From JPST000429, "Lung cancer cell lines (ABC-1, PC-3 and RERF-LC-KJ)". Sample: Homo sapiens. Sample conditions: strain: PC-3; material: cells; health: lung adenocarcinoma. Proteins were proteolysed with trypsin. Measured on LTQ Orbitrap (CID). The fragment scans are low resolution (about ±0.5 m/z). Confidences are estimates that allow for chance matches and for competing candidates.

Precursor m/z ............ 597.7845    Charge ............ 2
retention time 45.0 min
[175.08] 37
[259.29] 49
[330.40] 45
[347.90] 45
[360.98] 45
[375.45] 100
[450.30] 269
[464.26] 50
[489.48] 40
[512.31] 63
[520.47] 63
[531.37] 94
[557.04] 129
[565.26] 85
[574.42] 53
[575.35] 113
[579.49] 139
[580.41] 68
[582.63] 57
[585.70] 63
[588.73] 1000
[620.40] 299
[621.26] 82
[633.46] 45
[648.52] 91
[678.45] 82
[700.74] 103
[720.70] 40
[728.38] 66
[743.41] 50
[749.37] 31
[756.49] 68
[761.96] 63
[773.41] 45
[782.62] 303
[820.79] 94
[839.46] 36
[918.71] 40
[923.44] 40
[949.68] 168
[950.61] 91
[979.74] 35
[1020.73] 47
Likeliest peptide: NMESIGLGM(+15.99)AR
Estimated confidence: 95%
Formula: C47H83N15O17S2; Calculated mass: 1193.5533 Da; Precursor mass error: +1.0 ppm; Source protein: Uroplakin-2 (UPK2, O00526); Location: 142-152; Organism: Homo sapiens; Neutral mass: 1193.554 Da
Annotated peaks:
m/z 375.45: b3 or y3-H2O
m/z 450.30: y4
m/z 575.35: b5
m/z 588.73: parent-H2O++
m/z 620.40: y6
m/z 621.26: y6 isotope
m/z 728.38: b7-NH3
m/z 820.79: y8
m/z 949.68: y9 or b9
m/z 1020.73: b10